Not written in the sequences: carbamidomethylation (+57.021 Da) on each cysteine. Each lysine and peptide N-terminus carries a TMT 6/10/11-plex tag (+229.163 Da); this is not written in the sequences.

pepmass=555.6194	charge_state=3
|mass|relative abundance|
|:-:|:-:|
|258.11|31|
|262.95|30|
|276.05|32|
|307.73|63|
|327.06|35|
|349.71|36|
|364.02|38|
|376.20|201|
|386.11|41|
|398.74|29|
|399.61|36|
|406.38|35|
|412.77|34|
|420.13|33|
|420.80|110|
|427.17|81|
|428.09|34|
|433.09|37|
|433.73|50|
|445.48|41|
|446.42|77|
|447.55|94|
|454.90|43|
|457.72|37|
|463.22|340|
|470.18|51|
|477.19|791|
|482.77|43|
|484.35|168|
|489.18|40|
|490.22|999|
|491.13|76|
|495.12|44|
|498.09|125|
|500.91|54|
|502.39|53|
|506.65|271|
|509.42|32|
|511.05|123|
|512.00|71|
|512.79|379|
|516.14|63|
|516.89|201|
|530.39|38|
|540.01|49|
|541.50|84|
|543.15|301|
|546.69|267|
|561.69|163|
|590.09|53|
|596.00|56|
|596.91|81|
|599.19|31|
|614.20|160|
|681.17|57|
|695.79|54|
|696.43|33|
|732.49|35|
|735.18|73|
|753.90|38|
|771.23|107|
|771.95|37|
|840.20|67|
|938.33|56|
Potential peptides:
  LQGSGVS[+79.9663]LAS[+79.9663]K, probability 80%
  LQGS[+79.9663]GVSLAS[+79.9663]K, probability 15%
Positional isomers that this scan does not fully resolve.
Annotated peaks under the best match: 477.19 b8-H3PO4++, 512.79 b9-H3PO4++, 543.15 y2, 376.20 y1, 561.69 b9++, 614.20 y3, 420.80 b7-H3PO4++, 771.23 b6, 447.55 y5++, 938.33 b7

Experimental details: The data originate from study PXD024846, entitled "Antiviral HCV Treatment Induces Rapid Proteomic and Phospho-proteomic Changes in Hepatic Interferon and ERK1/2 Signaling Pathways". The biological material was derived from Homo sapiens. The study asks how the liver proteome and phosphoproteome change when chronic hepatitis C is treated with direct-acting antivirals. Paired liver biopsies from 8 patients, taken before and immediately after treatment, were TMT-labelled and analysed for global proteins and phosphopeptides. Recorded for this sample: material: liver biopsy; clinical group: chronic hepatitis C virus infection; treatment: before and after direct-acting antiviral therapy mixed in TMT plex. The measurements were made on Orbitrap Fusion. Fragment m/z values are accurate only to about 0.5.